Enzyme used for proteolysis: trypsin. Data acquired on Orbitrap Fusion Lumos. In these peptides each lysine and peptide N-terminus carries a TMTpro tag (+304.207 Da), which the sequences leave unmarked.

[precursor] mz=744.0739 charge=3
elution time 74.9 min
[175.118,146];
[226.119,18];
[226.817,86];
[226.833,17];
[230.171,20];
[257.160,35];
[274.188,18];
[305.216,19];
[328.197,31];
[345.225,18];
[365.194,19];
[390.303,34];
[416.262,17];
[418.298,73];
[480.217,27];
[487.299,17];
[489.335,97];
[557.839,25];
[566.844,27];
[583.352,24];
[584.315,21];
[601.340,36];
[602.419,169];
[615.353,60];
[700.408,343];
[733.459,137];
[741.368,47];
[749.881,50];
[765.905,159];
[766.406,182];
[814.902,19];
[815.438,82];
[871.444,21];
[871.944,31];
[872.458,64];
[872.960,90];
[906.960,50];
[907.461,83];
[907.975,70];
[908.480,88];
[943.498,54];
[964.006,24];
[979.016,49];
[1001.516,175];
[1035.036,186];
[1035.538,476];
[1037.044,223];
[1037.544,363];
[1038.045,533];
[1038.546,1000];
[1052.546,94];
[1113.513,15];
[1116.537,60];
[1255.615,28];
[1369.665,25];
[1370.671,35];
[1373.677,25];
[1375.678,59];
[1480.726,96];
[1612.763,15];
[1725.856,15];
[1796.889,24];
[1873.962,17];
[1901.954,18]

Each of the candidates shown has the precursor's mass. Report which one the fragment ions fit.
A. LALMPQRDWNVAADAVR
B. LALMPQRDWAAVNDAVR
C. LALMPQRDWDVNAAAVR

Candidate C. Number of matched b and y ions: 17 for A, 17 for B and 24 for C.

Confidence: 0.99
Interpreted peaks: y1 = 175.118; y2-17 = 257.160; y2 = 274.188; intact tag = 305.216; y3-17 = 328.197; y3 = 345.225; a1 = 390.303; y4 = 416.262; b1 = 418.298; y5 = 487.299; b2 = 489.335; b7^2+ = 557.839; y6-17 = 584.315; y6 = 601.340; b3 = 602.419; b8^2+ = 615.353; y7 = 700.408; b4 = 733.459; b10^2+ = 765.905; b10^2+ isotope = 766.406; y14^2+ = 814.902; y8 = 815.438; y15^2+ = 871.444; y15^2+ isotope = 871.944; b12^2+ = 872.458; b12^2+ isotope = 872.960; y16^2+ = 906.960; y16^2+ isotope = 907.461; b13^2+ = 907.975; b13^2+ isotope = 908.480; b14^2+ = 943.498; b15^2+ = 979.016; y9 = 1001.516; y10 = 1116.537; y11-17 = 1255.615; y13-17 = 1480.726